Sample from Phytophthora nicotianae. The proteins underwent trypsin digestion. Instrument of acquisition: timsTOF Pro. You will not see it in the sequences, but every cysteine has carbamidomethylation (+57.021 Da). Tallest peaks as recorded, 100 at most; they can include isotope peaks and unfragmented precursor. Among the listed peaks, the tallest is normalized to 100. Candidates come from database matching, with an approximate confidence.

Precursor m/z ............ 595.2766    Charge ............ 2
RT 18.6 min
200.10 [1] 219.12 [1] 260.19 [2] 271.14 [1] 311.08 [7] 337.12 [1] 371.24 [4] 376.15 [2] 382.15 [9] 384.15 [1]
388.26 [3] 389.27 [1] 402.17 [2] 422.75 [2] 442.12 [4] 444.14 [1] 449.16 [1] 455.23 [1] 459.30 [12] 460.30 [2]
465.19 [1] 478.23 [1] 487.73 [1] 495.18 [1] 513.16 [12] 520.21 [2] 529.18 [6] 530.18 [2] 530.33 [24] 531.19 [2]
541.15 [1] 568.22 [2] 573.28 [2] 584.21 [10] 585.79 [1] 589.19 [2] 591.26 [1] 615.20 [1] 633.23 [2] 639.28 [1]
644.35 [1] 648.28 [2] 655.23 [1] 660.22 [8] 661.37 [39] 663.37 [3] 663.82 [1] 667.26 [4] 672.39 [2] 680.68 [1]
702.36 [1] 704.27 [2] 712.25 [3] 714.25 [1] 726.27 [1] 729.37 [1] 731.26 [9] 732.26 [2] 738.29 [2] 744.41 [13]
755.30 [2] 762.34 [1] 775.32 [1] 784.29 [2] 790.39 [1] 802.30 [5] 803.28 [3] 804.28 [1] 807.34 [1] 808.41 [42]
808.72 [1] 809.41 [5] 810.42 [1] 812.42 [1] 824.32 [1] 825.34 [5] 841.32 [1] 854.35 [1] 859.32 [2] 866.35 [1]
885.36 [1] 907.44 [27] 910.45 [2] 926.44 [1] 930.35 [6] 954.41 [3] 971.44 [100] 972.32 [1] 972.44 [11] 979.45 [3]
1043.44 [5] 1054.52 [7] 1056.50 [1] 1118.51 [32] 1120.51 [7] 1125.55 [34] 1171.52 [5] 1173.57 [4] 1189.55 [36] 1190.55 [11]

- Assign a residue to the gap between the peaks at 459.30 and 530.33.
  The spacing of 71.03 matches alanine (A), whose residue mass is 71.04.

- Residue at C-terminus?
  Lysine, written K.

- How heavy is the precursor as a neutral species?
  1188.539 Da, obtained as 2 × (m/z − 1.00728).

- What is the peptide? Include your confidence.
  AFM[+31.9898]M[+15.9949]MAAQIK (prob. 90%)

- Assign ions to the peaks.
  200.10  internal-AQ
219.12  b(2)
271.14  internal-AAQ
382.15  b(3)
388.26  y(3)
459.30  y(4)
460.30  y(4) iso1
529.18  b(4)
530.18  b(4) iso1
530.33  y(5)
531.19  b(4) iso2
644.35  y(6)-NH3
660.22  b(5)
661.37  y(6)
667.26  b(6)-CH4SO
731.26  b(6)
732.26  b(6) iso1
744.41  y(7)-CH4SO
784.29  b(7)-H2O
802.30  b(7)
808.41  y(7)
809.41  y(7) iso1
810.42  y(7) iso2
907.44  y(8)-CH4SO
930.35  b(8)
954.41  y(8)-NH3
971.44  y(8)
972.44  y(8) iso1
1043.44  b(9)
1118.51  y(9)
1189.55  precursor
1190.55  precursor iso1

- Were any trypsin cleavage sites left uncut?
  Zero missed sites.

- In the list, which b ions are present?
  b2, b3, b4, b5, b6, b7, b8 and b9.

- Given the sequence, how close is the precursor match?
  With a calculated m/z of 595.2743, the error comes to +3.8 ppm.